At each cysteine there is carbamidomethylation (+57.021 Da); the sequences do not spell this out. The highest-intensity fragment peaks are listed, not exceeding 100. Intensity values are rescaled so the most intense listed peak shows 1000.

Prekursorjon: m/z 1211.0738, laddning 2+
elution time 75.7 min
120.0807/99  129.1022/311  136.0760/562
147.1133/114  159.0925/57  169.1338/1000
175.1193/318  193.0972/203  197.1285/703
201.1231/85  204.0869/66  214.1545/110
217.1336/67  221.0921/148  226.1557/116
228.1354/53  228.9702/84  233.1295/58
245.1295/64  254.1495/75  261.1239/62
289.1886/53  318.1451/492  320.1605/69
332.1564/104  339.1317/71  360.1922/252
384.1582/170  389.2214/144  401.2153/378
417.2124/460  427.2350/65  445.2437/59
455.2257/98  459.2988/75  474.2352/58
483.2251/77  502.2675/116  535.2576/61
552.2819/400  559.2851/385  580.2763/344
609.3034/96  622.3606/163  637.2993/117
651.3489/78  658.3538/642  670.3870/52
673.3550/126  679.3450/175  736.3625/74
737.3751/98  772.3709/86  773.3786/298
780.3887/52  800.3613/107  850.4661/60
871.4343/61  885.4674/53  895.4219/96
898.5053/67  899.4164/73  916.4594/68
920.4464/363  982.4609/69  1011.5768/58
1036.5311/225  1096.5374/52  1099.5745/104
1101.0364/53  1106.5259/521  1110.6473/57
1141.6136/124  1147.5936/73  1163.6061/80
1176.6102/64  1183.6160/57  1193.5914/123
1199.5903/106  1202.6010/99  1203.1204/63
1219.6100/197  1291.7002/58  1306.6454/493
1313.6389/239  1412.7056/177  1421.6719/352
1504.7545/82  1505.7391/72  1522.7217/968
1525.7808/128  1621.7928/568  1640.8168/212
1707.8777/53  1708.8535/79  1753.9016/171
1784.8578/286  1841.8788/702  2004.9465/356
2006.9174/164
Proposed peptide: GYPVYGYVTDSLWFDVGTPER, high
Theoretical neutral mass: 2420.1325 Da | Precursor neutral mass: 2420.133 Da | Order not fixed by the main ion series: G1-Y2, P19-E20
Fragment assignments:
  120.0807 imm F
  136.0760 imm Y
  159.0925 imm W
  169.1338 PV-CO internal
  175.1193 y(1)
  193.0972 a(2)
  197.1285 PV internal
  201.1231 VT internal
  221.0921 b(2)
  233.1295 YP-CO internal
  261.1239 YP internal
  318.1451 b(3)
  320.1605 VYG internal
  360.1922 YPV internal
  384.1582 YGY internal
  389.2214 a(4)
  401.2153 y(3)
  417.2124 b(4)
  483.2251 VYGY internal
  502.2675 y(4)
  552.2819 a(5)
  559.2851 y(5)
  580.2763 b(5)
  609.3034 a(6)
  637.2993 b(6)
  658.3538 y(6)
  679.3450 PVYGYV internal
  772.3709 a(7)
  773.3786 y(7)
  800.3613 b(7)
  920.4464 y(8)
  982.4609 b(9)-H2O
  1101.0364 y(19) 2+
  1106.5259 y(9)
  1202.6010 y(10)-NH3
  1219.6100 y(10)
  1306.6454 y(11)
  1421.6719 y(12)
  1522.7217 y(13)
  1621.7928 y(14)
  1784.8578 y(15)
  1841.8788 y(16)
  2004.9465 y(17)

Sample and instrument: Enzyme: trypsin. Fragment spectra were generated by HCD and measured on Orbitrap Exploris 480.